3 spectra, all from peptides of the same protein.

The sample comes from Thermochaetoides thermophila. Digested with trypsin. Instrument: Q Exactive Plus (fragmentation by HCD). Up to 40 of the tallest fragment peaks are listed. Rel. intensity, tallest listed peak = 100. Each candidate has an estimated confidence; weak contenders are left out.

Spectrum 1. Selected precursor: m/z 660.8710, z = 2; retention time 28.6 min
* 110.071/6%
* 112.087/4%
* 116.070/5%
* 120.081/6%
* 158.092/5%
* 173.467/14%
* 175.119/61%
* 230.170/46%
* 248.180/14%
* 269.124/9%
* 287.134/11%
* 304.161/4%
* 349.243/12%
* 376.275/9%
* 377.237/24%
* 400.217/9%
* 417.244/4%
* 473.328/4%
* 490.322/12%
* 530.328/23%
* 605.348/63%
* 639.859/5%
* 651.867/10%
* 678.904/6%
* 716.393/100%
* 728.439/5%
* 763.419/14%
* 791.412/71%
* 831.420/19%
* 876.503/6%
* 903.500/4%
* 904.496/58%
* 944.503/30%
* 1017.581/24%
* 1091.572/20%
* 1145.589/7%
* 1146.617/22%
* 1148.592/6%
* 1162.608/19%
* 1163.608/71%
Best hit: [TMT6plex]-FLDGELLER
Estimated probability: 0.99
Fragment ions: {"112.087": "R-17 immonium", "120.081": "F immonium", "158.092": "y1-17", "175.119": "y1", "230.170": "intact tag", "287.134": "y2-17", "304.161": "y2", "349.243": "a1", "377.237": "b1", "400.217": "y3-17", "417.244": "y3", "490.322": "b2", "530.328": "y4", "605.348": "b3", "651.867": "parent-18^2+", "716.393": "y6", "763.419": "a5", "791.412": "b5", "831.420": "y7", "876.503": "a6", "904.496": "b6", "944.503": "y8", "1017.581": "b7", "1146.617": "b8"}

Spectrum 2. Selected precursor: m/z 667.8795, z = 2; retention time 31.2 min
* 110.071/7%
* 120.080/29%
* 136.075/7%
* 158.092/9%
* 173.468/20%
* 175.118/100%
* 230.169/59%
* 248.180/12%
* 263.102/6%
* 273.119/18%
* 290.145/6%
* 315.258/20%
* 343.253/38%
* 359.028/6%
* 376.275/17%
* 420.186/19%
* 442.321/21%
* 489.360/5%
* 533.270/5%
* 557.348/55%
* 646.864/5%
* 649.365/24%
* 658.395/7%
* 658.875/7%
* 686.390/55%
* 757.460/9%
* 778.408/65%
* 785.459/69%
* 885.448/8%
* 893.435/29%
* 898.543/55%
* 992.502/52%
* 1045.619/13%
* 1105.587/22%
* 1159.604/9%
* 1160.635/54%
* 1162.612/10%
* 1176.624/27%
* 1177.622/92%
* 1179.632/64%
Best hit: [TMT6plex]-LVDEVLFDR
Estimated probability: 0.99
Fragment ions: {"120.080": "F immonium", "158.092": "y1-17", "175.118": "y1", "230.169": "intact tag", "263.102": "FD internal", "273.119": "y2-17", "290.145": "y2", "315.258": "a1", "343.253": "b1", "420.186": "y3-17", "442.321": "b2", "533.270": "y4-17", "557.348": "b3", "649.365": "y5", "658.395": "a4", "658.875": "parent-18^2+", "686.390": "b4", "757.460": "a5", "778.408": "y6", "785.459": "b5", "893.435": "y7", "898.543": "b6", "992.502": "y8", "1045.619": "b7", "1160.635": "b8"}

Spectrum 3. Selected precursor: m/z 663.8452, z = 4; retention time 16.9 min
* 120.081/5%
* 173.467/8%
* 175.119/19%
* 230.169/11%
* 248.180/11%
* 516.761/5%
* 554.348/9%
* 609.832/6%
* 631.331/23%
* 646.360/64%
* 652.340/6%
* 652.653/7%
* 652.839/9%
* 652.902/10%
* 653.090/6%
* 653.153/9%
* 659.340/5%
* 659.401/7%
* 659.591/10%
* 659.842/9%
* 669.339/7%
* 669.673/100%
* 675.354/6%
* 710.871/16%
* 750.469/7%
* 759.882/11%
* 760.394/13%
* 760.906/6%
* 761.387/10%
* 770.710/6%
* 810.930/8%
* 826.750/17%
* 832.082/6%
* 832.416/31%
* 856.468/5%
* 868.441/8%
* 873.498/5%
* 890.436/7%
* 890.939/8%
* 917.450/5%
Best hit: [TMT6plex]-LTSDDRDTVASQFNPEK[TMT6plex]DR
Estimated probability: 0.99
Fragment ions: {"120.081": "F immonium", "175.119": "y1", "230.169": "intact tag", "516.761": "b7^2+", "631.331": "y14^3+", "646.360": "b4", "652.340": "b10^2+", "652.839": "b10^2+ iso1", "659.340": "parent-18^4+", "659.591": "parent-17^4+", "659.842": "parent-17^4+ iso1", "669.673": "y15^3+", "675.354": "y9^2+", "710.871": "y10^2+", "759.882": "b12^2+", "761.387": "b5", "770.710": "y18^3+", "810.930": "y12^2+", "826.750": "b18^3+", "856.468": "y5-17", "868.441": "y13^2+", "873.498": "y5", "890.436": "b14^2+", "890.939": "b14^2+ iso1"}

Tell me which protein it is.
DNA damage-binding protein 1 (CTHT_0036510, G0S7D9, Chaetomium thermophilum).

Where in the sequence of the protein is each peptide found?
LTSDDRDTVASQFNPEKDR (140-158), LVDEVLFDR (738-746), FLDGELLER (1058-1066).

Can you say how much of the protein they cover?
37 of its 1100 residues (3%).